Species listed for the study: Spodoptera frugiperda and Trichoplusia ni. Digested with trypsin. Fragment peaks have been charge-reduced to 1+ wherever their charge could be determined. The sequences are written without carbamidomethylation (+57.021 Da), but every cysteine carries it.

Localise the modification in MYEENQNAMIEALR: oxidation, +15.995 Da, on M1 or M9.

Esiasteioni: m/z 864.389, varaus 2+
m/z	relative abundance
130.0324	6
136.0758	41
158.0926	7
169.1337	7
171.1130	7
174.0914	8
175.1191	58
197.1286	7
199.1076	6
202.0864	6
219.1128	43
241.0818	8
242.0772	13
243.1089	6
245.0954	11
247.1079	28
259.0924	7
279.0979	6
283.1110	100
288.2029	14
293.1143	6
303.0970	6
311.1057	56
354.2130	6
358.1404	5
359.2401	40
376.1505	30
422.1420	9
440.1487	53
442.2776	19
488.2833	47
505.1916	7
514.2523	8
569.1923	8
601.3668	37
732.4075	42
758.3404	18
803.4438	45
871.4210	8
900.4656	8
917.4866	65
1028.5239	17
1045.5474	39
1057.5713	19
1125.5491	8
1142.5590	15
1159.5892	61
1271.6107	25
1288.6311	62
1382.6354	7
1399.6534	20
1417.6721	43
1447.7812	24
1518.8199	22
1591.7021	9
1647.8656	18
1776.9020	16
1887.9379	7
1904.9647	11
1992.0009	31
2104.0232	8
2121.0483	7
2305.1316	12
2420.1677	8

A fit to y8 at 917.4866, y10 at 1159.5892 and y11 at 1288.6311 is obtained with M1 and not with M9. The site is M1, and the peptide is written M[Oxidation]YEENQNAMIEALR.

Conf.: high, 99%
Assignments:
136.08 → imm(Y)
158.09 → y1-NH3
175.12 → y1
241.08 → int EE-H2O
243.11 → int NQ
247.11 → b2-CH4SO
259.09 → int EE
283.11 → a2
288.20 → y2
293.11 → int YE
311.11 → b2
359.24 → y3
376.15 → b3-CH4SO
422.14 → b3-H2O
440.15 → b3
488.28 → y4
505.19 → b4-CH4SO
569.19 → b4
601.37 → y5
732.41 → y6
803.44 → y7
900.47 → y8-NH3
917.49 → y8
1028.52 → y9-NH3
1045.55 → y9
1142.56 → y10-NH3
1159.59 → y10
1271.61 → y11-NH3
1288.63 → y11
1399.65 → y12-H2O
1417.67 → y12